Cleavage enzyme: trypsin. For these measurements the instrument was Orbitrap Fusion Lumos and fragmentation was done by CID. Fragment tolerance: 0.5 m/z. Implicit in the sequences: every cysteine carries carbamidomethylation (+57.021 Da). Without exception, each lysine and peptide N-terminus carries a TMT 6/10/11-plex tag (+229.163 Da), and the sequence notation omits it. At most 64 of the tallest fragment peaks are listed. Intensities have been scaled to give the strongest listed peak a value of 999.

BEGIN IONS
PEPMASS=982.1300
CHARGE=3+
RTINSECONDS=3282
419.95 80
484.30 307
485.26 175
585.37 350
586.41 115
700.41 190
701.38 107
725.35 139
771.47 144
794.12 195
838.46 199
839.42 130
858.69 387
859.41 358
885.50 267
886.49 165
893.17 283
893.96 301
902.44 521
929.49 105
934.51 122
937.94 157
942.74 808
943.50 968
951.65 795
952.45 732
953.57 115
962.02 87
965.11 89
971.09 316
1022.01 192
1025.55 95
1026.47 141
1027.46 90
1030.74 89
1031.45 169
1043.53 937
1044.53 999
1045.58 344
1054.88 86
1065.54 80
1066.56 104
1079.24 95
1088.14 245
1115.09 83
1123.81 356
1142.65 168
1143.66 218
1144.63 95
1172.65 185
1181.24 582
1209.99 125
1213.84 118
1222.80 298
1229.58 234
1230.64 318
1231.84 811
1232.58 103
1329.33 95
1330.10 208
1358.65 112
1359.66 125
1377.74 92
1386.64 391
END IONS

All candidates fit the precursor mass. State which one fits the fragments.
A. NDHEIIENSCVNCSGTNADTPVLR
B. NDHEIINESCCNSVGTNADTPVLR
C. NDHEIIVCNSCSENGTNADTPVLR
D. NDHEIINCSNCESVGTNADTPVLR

(D)

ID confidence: confident
Peaks accounted for: b5++ = 419.95; y4 = 484.30; y5 = 585.37; y5 13C = 586.41; y6 = 700.41; y6 13C = 701.38; b4 = 725.35; y7 = 771.47; b11++ = 794.12; b5 = 838.46; b5 13C = 839.42; b12++ = 858.69; y8 = 885.50; y8 13C = 886.49; b6-NH3 = 934.51; b14++ = 951.65; b15-H2O++ = 971.09; y10-H2O = 1025.55; y10-NH3 = 1026.47; y10-NH3 13C = 1027.46; b16++ = 1030.74; y10 = 1043.53; b7 = 1065.54; y11 = 1142.65; y12 = 1229.58; b22++ = 1329.33; y13 = 1358.65